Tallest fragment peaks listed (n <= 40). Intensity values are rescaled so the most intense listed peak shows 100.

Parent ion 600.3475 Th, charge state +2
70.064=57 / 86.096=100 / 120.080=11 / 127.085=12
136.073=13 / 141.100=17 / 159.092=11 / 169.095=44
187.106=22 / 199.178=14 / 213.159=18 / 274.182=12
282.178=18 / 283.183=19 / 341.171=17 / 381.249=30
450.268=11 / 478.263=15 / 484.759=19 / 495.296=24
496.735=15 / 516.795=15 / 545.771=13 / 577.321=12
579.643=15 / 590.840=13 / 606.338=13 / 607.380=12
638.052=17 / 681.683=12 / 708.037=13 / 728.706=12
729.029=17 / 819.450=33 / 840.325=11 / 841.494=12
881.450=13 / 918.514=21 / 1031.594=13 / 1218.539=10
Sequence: PALVNVFNAVR - very strong, 99%
Modified residues: none | Elemental formula: C55H90N16O14 | Error: -1.5 ppm | Share of listed intensity explained: 55% | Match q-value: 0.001 | Observed mass: 1198.680 Da | Order taken from the database: P1-A2, F7-A9, V10-R11
Marked peaks: 86.096 imm L/I | 70.064 imm P | 169.095 b2 | 819.450 y7 | 381.249 b4 | 495.296 b5 | 918.514 y8 | 213.159 int(LV) | 282.178 b3 | 141.100 a2 | 478.263 b5-NH3 | 606.338 y5 | 1031.594 y9 | 274.182 y2 | 120.080 imm F

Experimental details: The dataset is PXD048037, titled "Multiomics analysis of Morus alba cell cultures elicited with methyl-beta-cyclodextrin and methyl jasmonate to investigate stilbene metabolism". Taxonomy: Morus alba. Sample details: material: suspension culture cells; extract: total protein, phenol extraction, tryptic digest. Peptides were generated by digestion with trypsin. The instrument was 6550 iFunnel Q-TOF LC/MS, and the fragmentation method was CID.